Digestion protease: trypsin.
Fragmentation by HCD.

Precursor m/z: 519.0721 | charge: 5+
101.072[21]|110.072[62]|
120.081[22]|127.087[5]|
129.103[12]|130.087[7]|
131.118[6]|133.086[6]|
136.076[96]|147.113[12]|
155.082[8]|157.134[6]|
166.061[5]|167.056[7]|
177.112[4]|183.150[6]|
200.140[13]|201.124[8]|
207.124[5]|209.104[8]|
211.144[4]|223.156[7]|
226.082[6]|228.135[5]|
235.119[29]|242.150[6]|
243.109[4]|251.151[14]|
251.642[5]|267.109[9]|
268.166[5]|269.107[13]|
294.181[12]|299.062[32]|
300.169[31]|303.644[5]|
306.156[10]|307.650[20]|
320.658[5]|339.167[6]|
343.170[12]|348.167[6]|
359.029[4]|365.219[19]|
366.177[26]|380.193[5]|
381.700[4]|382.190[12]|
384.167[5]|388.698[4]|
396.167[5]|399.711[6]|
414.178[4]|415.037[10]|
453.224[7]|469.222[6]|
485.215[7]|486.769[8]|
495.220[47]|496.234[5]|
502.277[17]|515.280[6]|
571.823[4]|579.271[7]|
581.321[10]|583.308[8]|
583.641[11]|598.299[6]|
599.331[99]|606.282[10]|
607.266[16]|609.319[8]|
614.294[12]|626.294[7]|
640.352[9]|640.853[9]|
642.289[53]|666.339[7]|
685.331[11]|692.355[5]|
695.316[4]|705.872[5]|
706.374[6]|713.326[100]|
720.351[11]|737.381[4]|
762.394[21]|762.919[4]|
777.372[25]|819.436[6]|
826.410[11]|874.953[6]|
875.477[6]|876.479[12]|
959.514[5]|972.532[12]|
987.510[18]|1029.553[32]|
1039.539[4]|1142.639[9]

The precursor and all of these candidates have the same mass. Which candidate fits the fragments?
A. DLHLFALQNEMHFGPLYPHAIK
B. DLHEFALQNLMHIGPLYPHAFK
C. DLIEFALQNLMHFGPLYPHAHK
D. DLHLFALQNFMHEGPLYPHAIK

It is B, DLHEFALQNLMHIGPLYPHAFK. Matched fragment ions of the b and y series: 6 for A, 24 for B, 2 for C and 2 for D.

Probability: 0.99
Identified fragments:
101.072 → immonium Q
110.072 → immonium H
120.081 → immonium F
127.087 → int. GP-CO
129.103 → y(1)-H2O
130.087 → y(1)-NH3
136.076 → immonium Y
147.113 → y(1)
155.082 → int. GP
183.150 → int. PL-CO
200.140 → int. NL-CO
201.124 → a(2)
207.124 → int. PH-CO
209.104 → int. HA
211.144 → int. PL
223.156 → int. LH-CO
228.135 → int. NL
235.119 → int. PH
242.150 → int. LQ
243.109 → int. QN
251.151 → int. LH
251.642 → y(4)(2+)
267.109 → int. HE
268.166 → int. IGP
269.107 → int. MH
294.181 → y(2)
300.169 → y(5)(2+)
306.156 → int. PHA
348.167 → b(3)-H2O
365.219 → y(3)
366.177 → b(3)
380.193 → int. LHE
381.700 → y(6)(2+)
382.190 → int. LMH
396.167 → int. HEF-H2O
414.178 → int. HEF
453.224 → int. PHAF
469.222 → b(8)-NH3(2+)
485.215 → int. HEFA
486.769 → y(8)(2+)
495.220 → b(4)
496.234 → int. NLMH
502.277 → y(4)
515.280 → y(9)(2+)
571.823 → y(10)(2+)
599.331 → y(5)
614.294 → a(5)
640.352 → y(11)(2+)
640.853 → y(11)(2+) iso1
642.289 → b(5)
685.331 → a(6)
695.316 → b(6)-H2O
705.872 → y(12)(2+)
706.374 → y(12)(2+) iso1
713.326 → b(6)
762.394 → y(6)
819.436 → y(14)(2+)
826.410 → b(7)
874.953 → y(15)-NH3(2+)
875.477 → y(7)
972.532 → y(8)
1029.553 → y(9)
1142.639 → y(10)